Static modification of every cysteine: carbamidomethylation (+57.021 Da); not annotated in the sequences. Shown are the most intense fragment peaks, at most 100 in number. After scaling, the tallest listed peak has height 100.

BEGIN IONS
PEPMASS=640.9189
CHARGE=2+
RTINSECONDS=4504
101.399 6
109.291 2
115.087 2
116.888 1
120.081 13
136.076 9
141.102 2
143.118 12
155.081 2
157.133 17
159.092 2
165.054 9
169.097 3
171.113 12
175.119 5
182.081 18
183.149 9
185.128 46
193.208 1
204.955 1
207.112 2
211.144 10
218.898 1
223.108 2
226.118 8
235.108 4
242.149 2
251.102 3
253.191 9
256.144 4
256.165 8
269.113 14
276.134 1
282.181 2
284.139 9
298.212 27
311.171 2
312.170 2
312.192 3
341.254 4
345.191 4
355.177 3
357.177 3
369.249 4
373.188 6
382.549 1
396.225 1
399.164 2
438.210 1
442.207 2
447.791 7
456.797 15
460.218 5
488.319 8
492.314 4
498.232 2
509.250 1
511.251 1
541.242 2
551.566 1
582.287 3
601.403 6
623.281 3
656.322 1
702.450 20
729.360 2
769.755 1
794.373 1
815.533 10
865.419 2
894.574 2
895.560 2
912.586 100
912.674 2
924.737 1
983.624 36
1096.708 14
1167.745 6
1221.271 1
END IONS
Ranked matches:
* IAIAPLTITLVR, probability 99%
PTMs: none; Chemical formula: C60H109N15O15; Calculated mass: 1279.8228 Da; Error: +0.4 ppm; Intensity explained: 64%; Cleavages seen: 9 of 11; Precursor neutral mass: 1279.823 Da; Peptide ends: one end was not made by the enzyme; Residues whose order the peaks leave open: T9-V11
Fragment annotation:
y1: 175.119
y4: 488.319
y5: 601.403
y6: 702.450
y7: 815.533
y8: 912.586
y8++: 456.797
y9: 983.624
y9++: 492.314
y10: 1096.708
y11: 1167.745
b2: 185.128
b3: 298.212
b4: 369.249
y8-NH3: 895.560
y8-H2O++: 447.791
a2: 157.133
a4: 341.254
int. AP-CO: 141.102
int. AP: 169.097
int. PL-CO: 183.149
int. PL: 211.144
int. AIA: 256.165
int. IAP: 282.181
int. PLT: 312.192

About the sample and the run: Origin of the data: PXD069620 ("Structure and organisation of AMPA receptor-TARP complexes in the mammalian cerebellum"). Species: Sus scrofa domesticus. The proteins had been digested by trypsin. Mass spectrometer Q Exactive Plus, fragmentation HCD.